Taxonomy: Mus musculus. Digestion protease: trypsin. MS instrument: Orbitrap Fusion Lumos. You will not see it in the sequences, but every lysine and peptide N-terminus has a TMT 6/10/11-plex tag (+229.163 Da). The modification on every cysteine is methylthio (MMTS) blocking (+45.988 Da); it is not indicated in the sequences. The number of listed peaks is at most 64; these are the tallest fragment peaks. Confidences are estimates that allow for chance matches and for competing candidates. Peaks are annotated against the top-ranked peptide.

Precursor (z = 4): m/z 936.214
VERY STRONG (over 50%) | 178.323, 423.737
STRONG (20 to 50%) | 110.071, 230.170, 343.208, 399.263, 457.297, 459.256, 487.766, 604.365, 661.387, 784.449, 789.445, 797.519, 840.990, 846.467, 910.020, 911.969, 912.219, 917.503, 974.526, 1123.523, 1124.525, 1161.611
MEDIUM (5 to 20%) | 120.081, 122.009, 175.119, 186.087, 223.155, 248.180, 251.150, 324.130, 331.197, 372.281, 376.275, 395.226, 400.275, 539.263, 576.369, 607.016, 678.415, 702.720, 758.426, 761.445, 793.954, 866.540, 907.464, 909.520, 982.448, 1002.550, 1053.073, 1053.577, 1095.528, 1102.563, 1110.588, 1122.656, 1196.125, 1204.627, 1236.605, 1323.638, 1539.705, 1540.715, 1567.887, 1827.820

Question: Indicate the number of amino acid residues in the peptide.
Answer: Length: 31 residues.

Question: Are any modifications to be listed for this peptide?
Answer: Yes; phosphorylation on S26.

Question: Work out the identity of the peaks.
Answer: 974.53 (b9) | 784.45 (y12-98^2+) | 604.37 (b4) | 399.26 (y5^2+) | 846.47 (b7) | 789.45 (b6) | 1124.53 (b10 isotope) | 1123.52 (b10) | 343.21 (y3) | 230.17 (whole tag) | 110.07 (Imm-H) | 661.39 (b5) | 457.30 (b3) | 910.02 (y14-98^2+ isotope) | 840.99 (y13-98^2+) | 797.52 (y5) | 917.50 (b8) | 909.52 (y14-98^2+) | 1053.58 (y17-98^2+ isotope) | 1204.63 (y20-98^2+) | 1002.55 (y16-98^2+) | 400.28 (b2) | 1236.61 (b11) | 186.09 (int(GQ)) | 175.12 (y1) | 120.08 (Imm-F) | 1053.07 (y17-98^2+) | 1567.89 (y12-98) | 1323.64 (b12) | 251.15 (int(HL)) | 576.37 (a4) | 1540.72 (b14 isotope) | 1095.53 (a10) | 223.16 (int(HL-28)) | 1122.66 (y8-98) | 372.28 (a2) | 866.54 (y6-98) | 982.45 (b18^2+) | 761.45 (a6) | 1110.59 (y18-98^2+) | 1539.71 (b14) | 324.13 (int(GEH))

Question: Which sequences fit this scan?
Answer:
#1 GIGFGQGAGCLSTDTGEHLGLQFQQS(ph)PKPAR [0.99]

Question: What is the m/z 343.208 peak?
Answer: The signal at m/z 343.208 is annotated y3: the last 3 residues (PAR), charge 1+.

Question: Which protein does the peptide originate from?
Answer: Cysteine and glycine-rich protein 3 (Csrp3, P50462), residues 70 to 100.

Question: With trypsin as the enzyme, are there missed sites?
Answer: Count: 0.